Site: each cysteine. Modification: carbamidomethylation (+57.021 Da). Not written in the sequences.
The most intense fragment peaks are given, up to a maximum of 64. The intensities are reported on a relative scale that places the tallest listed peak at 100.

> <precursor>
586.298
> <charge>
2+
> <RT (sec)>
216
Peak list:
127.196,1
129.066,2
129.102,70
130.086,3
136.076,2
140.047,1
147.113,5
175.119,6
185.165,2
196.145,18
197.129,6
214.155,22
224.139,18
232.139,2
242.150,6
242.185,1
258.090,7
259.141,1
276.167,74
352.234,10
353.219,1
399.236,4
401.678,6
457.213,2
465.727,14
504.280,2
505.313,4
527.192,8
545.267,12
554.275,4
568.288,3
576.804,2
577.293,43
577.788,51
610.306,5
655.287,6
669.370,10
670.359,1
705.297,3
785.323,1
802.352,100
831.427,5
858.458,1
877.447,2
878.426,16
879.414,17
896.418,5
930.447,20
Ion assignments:
175.119 → y1 +R
276.167 → y2 +T
545.267 → y5 +PGD
705.297 → y6 +C
802.352 → y7 +P
401.678 → y7++
930.447 → y8 +K
465.727 → y8++
242.150 → b2 +QI
259.141 → y2-NH3
785.323 → y7-NH3
457.213 → y8-NH3++
224.139 → b2-H2O
352.234 → b3-H2O
353.219 → b3-NH3
610.306 → b5-NH3
878.426 → b8-H2O
214.155 → a2
577.293 → prec-H2O++
577.788 → prec-NH3++
242.185 → int IK
258.090 → int PC
527.192 → int PCPGD
Leading candidate: QIKPCPGDTR
Posterior probability: 99%
Modified residues: only the fixed ones; Calculated monoisotopic mass: 1170.5815 Da; Protein match: Uncharacterized protein (AWC38_SpisGene20547, A0A2B4RDK8); Protein positions: 61-70; Order not fixed by the main ion series: Q1-I2, P6-D8

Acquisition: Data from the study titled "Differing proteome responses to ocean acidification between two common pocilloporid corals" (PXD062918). Sample origin: Stylophora pistillata. Recorded for this sample: material: whole body tissue; treatment: seawater pCO2 ~480 ppm (control); time: 62 days; medium: seawater at 28 C; method: Q Exactive HF, label-free. Digestion of the proteins employed trypsin. Ions fragmented via HCD.